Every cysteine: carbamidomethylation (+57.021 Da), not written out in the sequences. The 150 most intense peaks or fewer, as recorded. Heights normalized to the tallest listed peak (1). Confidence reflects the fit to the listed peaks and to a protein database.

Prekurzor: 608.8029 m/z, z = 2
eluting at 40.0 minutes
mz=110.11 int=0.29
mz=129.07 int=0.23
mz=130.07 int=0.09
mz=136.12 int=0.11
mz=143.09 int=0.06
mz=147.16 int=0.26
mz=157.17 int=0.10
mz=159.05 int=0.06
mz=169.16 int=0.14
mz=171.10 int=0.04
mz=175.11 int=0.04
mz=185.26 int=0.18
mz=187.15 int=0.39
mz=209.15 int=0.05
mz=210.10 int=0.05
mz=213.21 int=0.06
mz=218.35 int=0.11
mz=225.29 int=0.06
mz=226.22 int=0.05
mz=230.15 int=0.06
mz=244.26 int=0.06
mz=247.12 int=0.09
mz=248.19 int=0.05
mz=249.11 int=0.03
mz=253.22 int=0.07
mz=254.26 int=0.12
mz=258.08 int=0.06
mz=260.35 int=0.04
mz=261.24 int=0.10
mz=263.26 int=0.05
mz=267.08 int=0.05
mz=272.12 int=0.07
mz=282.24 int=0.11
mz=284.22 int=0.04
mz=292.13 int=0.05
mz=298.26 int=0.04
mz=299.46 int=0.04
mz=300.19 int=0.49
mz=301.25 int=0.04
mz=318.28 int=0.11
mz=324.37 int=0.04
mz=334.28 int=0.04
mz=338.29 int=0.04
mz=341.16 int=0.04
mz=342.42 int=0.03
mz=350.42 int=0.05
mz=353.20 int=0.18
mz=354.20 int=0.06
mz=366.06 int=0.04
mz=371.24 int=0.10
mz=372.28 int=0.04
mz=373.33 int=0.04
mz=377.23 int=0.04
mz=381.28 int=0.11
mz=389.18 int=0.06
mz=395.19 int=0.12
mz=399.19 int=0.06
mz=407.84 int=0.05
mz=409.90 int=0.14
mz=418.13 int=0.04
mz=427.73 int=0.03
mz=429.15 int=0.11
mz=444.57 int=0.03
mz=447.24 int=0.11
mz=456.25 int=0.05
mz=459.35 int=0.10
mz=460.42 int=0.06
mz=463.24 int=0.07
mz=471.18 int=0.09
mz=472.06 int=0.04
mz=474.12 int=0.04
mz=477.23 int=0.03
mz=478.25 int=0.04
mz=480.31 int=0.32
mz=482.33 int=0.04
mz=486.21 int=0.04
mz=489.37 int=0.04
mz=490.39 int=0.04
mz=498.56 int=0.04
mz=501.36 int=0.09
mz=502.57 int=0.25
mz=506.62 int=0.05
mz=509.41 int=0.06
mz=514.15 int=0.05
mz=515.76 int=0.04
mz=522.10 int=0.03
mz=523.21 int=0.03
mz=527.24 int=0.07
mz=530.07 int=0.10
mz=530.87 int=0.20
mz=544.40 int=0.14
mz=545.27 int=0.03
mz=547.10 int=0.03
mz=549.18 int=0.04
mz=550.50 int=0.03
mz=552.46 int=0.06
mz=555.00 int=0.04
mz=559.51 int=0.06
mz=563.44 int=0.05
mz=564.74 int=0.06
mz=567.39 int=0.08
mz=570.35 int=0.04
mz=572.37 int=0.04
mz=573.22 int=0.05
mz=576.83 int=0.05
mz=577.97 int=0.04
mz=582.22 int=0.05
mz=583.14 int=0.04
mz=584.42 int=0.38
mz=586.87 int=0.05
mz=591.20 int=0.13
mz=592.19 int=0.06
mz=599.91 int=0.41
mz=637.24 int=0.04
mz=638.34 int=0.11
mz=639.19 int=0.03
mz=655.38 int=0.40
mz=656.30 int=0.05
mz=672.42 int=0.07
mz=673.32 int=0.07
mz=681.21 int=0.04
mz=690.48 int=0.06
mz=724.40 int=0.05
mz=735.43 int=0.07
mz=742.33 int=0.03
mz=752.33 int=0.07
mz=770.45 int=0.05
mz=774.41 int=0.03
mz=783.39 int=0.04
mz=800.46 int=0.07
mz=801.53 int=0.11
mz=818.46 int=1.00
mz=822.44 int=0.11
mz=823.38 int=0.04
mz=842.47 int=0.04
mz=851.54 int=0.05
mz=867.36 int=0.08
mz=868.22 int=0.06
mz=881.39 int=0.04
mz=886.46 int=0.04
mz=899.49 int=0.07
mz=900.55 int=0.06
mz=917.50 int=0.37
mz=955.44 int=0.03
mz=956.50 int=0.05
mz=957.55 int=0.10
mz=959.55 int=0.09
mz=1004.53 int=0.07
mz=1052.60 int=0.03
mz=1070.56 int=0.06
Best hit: EGLVYAHEGNK
Conf.: almost certain
Formula: C53H81N15O18; Theoretical neutral mass: 1215.5884 Da; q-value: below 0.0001; Measured neutral mass: 1215.591 Da; Order taken from the database: E1-G2
What each peak is: 818.46 = y7, 300.19 = b3, 599.91 = prec-H2O^2, 655.38 = y6, 187.15 = b2, 584.42 = y5, 917.50 = y8, 110.11 = immonium H, 147.16 = y1, 129.07 = y1-H2O, 409.90 = y7^2, 169.16 = b2-H2O, 544.40 = y10^2 or b5-H2O, 447.24 = y4, 381.28 = b4-H2O, 282.24 = b3-H2O, 318.28 = y3, 136.12 = immonium Y, 638.34 = y6-NH3, 459.35 = y8^2, 261.24 = y2, 371.24 = a4, 800.46 = y7-H2O, 399.19 = b4, 956.50 = b9, 656.30 = y6+i, 770.45 = b7, 1052.60 = b10-H2O, 639.19 = y6-NH3+i

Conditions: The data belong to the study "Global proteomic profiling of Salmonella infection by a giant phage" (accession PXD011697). This one is from Salmonella phage SPN3US. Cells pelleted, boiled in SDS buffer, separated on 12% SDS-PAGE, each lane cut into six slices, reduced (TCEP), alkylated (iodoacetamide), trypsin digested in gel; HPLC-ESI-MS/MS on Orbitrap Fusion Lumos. The sample: material: cells; medium: M9CA medium with glucose. Cleaved with trypsin. Spectrometer: Orbitrap Fusion Lumos. The fragment scans are low resolution (about ±0.5 m/z).